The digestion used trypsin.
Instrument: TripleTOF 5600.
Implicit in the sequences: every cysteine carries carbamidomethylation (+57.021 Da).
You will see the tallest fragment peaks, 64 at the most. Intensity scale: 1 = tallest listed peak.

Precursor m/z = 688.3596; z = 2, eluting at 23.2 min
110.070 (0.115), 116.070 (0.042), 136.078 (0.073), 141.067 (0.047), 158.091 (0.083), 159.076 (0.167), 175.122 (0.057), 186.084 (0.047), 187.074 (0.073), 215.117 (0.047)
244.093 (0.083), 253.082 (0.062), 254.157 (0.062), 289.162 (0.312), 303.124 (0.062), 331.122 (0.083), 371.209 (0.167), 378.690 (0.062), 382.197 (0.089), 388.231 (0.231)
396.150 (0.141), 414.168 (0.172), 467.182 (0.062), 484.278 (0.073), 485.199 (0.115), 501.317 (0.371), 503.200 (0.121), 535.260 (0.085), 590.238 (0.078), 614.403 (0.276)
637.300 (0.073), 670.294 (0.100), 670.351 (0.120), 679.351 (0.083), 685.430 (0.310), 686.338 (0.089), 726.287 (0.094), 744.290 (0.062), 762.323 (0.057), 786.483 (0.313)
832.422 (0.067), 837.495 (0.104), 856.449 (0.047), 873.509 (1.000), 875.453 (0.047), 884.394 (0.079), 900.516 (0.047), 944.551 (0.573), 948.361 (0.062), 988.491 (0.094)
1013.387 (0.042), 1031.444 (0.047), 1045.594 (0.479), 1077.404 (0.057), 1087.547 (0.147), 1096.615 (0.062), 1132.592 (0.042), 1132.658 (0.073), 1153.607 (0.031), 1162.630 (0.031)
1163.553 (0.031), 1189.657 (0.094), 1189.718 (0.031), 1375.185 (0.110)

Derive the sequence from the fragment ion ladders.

From precursor m/z 688.3596 and charge 2+, the neutral mass comes to 1374.705 Da.

y ladder as read from the C-terminus, with water plus a proton (19.018) as the base:
y1 175.122: +156.104 = R
y 289.162: +114.040 = maybe N, or G + G
y 388.231: +99.069 = V
y 501.317: +113.086 = L/I
y 614.403: +113.086 = L/I
y 685.430: +71.027 = A
y 786.483: +101.053 = T
y 873.509: +87.026 = S
y 944.551: +71.042 = A
y 1045.594: +101.043 = T
y 1189.657: +144.063 = a gap that could be G + S
Subtract the last y ion from the whole peptide (MH+): 186.05 = a gap that could be A + D, or E + G

b series, reading in from the N-terminus, initial value a proton (1.007):
b 187.074: +186.067 = a gap that could be W, or A + D, or E + G
b 244.093: +57.019 = G
b 331.122: +87.029 = S
b 503.200: +172.078 = a gap that could be A + T
b 590.238: +87.038 = S
b 762.323: +172.085 = a gap that could be A + T
b 988.491: +226.168 = maybe L/I + L/I
b 1087.547: +99.056 = V
Gap from the last b ion to MH+ - H2O: 270.15 = a gap that could be N + R

Result: (186.067 Da)GSTASTALLV(114.040 Da)R, incomplete where a mass is shown. Any L could be I.

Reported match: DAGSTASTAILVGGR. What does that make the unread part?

DA weighs 186.064, for the gap of 186.067.
GG weighs 114.043, for the gap of 114.040.
The peptide's calculated mass is 1374.710 Da.

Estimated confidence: 99%
What each peak is: 158.091 = y1-NH3, 159.076 = a2, 175.122 = y1, 187.074 = b2, 215.117 = y2-NH3, 244.093 = b3, 289.162 = y3, 331.122 = b4, 371.209 = y4-NH3, 388.231 = y4, 414.168 = b5-H2O, 485.199 = b6-H2O, 501.317 = y5, 503.200 = b6, 590.238 = b7, 614.403 = y6, 679.351 = parent-H2O++, 685.430 = y7, 762.323 = b9, 786.483 = y8, 873.509 = y9, 944.551 = y10, 988.491 = b11, 1045.594 = y11, 1087.547 = b12, 1189.657 = y13